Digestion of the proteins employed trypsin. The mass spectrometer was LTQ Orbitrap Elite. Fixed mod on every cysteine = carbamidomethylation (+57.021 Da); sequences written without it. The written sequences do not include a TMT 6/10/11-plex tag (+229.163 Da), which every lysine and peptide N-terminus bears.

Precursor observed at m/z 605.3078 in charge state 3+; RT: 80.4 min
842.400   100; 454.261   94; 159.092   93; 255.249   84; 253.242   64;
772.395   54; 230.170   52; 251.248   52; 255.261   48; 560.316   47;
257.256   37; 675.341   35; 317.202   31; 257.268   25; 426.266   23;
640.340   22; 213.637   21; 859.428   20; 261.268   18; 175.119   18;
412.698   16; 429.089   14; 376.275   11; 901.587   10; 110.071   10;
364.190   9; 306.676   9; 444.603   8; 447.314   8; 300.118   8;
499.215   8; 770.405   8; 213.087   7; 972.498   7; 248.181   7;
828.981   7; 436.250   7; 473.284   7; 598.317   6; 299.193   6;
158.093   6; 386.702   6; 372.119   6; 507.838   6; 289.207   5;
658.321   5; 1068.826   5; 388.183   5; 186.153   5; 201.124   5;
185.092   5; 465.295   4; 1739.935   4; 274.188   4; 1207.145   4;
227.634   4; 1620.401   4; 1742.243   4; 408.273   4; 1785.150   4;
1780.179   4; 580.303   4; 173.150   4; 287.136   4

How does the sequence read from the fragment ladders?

Precursor m/z = 605.3078, charge = 3+, neutral mass = 1812.902 Da.

We read the y series from the C-terminus, starting from water plus a proton (19.018):
y1 175.119: +156.101 = R
y2 274.188: +99.069 = V
y4 473.284: +199.096 = maybe A + Q; order not shown
y5 560.316: +87.032 = S
y6 675.341: +115.025 = D
y7 772.395: +97.054 = P
y8 859.428: +87.033 = S
Gap between the last y ion and the whole peptide (MH+): 954.48 = an open gap

b series, N-terminal end first, starting from the mass of a proton (1.007):
b1 317.202: +316.195 = S with the terminal +229.16
b2 454.261: +137.059 = H
b3 640.340: +186.079 = W
b5 842.400: +202.060 = maybe A + M, or D + S; order not shown

Across the two ladders, b 842.400 to the complement of y 859.428: 113.09 = L/I

That gives SHW<202.060>LSPDS<199.096>VR; these steps do not settle the rest. Each L may be isoleucine.

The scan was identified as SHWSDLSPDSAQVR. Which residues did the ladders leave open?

Gap 202.060 -> SD (202.059)
Gap 199.096 -> AQ (199.096)
The whole peptide comes to 1812.896 Da, against 1812.902 measured.

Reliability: 99%
Peak assignments: 110.071 immonium H, 158.093 y1-NH3, 159.092 immonium W, 175.119 y1, 185.092 internal-SP, 201.124 internal-LS, 213.087 internal-PD, 227.634 b2++, 230.170 cleaved tag, 274.188 y2, 287.136 internal-SAQ, 289.207 a1, 300.118 internal-SPD, 317.202 b1, 364.190 b4++, 386.702 y7++, 412.698 b5-H2O++, 426.266 a2, 436.250 b2-H2O, 454.261 b2, 473.284 y4, 499.215 internal-PDSAQ, 560.316 y5, 640.340 b3, 658.321 y6-NH3, 675.341 y6, 772.395 y7, 842.400 b5, 859.428 y8